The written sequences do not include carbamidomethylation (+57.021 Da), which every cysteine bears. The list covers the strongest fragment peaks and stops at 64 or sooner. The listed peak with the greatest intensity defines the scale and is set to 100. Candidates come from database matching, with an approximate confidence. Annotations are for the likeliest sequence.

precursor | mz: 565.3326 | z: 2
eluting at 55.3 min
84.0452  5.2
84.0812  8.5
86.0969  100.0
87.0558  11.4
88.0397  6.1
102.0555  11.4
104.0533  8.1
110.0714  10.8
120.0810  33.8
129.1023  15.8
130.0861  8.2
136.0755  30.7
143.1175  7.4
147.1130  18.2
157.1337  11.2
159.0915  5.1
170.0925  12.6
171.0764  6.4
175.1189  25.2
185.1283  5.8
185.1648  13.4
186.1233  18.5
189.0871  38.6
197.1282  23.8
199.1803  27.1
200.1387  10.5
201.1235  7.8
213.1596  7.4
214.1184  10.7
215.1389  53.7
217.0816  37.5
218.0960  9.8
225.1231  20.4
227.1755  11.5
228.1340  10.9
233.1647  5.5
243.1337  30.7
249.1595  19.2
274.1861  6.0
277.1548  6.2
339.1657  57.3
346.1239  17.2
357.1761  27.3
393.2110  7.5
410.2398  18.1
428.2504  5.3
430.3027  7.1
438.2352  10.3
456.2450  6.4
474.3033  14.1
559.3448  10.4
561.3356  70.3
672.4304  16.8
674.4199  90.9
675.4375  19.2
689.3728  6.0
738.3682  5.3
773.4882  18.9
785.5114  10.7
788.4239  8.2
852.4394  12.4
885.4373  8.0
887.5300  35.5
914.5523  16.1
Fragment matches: 175.1189 -> y1 +R, 274.1861 -> y2 +V, 474.3033 -> y4 +SI, 561.3356 -> y5 +S, 674.4199 -> y6 +L, 773.4882 -> y7 +V, 887.5300 -> y8 +N, 243.1337 -> b2 +EL, 357.1761 -> b3 +N, 456.2450 -> b4 +V, 225.1231 -> b2-H2O, 339.1657 -> b3-H2O, 438.2352 -> b4-H2O, 102.0555 -> a1, 215.1389 -> a2, 428.2504 -> a4, 185.1648 -> internal-VL-CO, 186.1233 -> internal-NV-CO, 200.1387 -> internal-LN-CO, 201.1235 -> internal-LS, 213.1596 -> internal-VL, 214.1184 -> internal-NV, 228.1340 -> internal-LN, 84.0452 -> immonium E-H2O, 86.0969 -> immonium L/I, 87.0558 -> immonium N
Interpretation: ELNVLSSIVR, 0.99
PTMs: none
Molecular formula: C49H88N14O16
Precursor error: +0.3 ppm
From protein: peptidyl-tRNA hydrolase (PSYICH_LOCUS12469, A0A9P0D4M4)
Position in protein: 147-156
Neutral mass: 1128.651 Da
Residues the ladder does not order: E1-L2, S7-I8

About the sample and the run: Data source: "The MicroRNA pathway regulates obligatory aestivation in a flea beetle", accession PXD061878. This sample is of Psylliodes chrysocephalus origin. The sample: material: whole body, adult females (pool of 4). The protease used was trypsin. Instrument and fragmentation method: Q Exactive, HCD.